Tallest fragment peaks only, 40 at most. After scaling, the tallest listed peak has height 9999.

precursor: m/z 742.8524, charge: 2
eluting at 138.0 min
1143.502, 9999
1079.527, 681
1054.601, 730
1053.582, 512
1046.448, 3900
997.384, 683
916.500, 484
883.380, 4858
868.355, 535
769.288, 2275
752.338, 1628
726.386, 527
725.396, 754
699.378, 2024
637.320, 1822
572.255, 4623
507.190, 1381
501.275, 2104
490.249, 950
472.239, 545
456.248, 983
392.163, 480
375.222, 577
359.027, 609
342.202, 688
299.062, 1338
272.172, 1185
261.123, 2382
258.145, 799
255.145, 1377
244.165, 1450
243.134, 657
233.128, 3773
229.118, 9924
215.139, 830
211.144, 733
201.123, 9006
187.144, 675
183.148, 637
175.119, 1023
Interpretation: DLLPYMDFDVEK
Est. probability: 99%
Other candidates: none close
PTMs: none
Mass error: -0.2 ppm
Matched intensity: 76%
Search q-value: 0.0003
Peptide ends: one end was not made by the enzyme
Residues whose order the peaks leave open: D1-L2, V10-K12
What each peak is: 375.222 is y3 | 490.249 is y4 | 637.320 is y5 | 752.338 is y6 | 883.380 is y7 | 1046.448 is y8 | 1143.502 is y9 | 572.255 is y9^2 | 229.118 is b2 | 342.202 is b3 | 258.145 is y2-18 | 472.239 is y4-18 | 201.123 is a2 | 183.148 is internal-LP-28 | 211.144 is internal-LP | 233.128 is internal-PY-28 | 261.123 is internal-PY | 392.163 is internal-PYM | 507.190 is internal-PYMD | 769.288 is internal-PYMDFD

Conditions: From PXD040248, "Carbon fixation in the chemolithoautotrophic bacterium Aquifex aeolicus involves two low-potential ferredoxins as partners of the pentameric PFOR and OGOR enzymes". The biological material was derived from Aquifex aeolicus. Sample conditions: strain: VF5; material: cells; medium: SME mineral medium with thiosulfate under H2/CO2; time: late exponential phase; extract: total protein extract (5% SDS), S-Trap digestion. Digestion protease: trypsin. Measured on Q Exactive (HCD).